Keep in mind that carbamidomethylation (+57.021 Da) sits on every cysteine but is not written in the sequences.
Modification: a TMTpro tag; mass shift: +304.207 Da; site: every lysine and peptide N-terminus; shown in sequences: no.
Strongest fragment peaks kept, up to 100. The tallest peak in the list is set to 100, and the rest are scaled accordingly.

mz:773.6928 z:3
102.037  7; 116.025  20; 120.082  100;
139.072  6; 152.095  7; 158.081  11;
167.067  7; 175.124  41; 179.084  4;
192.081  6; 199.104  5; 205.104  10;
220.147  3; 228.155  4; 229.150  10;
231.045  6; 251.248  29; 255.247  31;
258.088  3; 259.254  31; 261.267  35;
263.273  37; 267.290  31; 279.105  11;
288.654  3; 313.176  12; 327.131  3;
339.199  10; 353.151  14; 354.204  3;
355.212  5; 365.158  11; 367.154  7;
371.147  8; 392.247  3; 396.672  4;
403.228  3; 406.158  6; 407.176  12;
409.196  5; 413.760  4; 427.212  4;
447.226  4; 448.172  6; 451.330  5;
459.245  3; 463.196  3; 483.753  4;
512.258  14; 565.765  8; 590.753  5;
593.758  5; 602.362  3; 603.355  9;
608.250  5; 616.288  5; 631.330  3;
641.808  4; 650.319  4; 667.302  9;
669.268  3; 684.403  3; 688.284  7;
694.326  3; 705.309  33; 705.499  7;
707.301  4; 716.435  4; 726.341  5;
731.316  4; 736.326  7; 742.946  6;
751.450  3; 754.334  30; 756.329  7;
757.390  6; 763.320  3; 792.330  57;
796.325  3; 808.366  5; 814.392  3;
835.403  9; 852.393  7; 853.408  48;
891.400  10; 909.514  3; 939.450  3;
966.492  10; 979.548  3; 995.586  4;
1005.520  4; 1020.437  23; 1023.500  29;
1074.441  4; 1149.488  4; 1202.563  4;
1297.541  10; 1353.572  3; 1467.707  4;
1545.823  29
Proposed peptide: SCDSVLGFEEVSPCASDR [99%]
Precursor error: +3.7 ppm
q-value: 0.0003
Precursor neutral mass: 2318.057 Da
Fragment assignments: imm. F = 120.082 | y6^2+ = 353.151 | b1 = 392.247 | y7^2+ = 396.672 | internal-FEE = 406.158 | internal-LGFE = 447.226 | y5 = 608.250 | b3 = 667.302 | y6-17 = 688.284 | y6 = 705.309 | a4 = 726.341 | b4-18 = 736.326 | b4 = 754.334 | y7 = 792.330 | b5-18 = 835.403 | b5 = 853.408 | y8 = 891.400 | b6 = 966.492 | y9 = 1020.437 | b7 = 1023.500 | y10 = 1149.488 | y12 = 1353.572

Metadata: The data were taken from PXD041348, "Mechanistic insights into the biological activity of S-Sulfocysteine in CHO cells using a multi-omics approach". Species of origin: Cricetulus griseus. Conditions of this sample: run type: fraction series; strain: CHO-K1 GS; material: cells; extract: tryptic peptides, high pH reversed-phase fraction; fraction: fraction 1. Proteins were proteolysed with trypsin. Spectra from timsTOF Pro.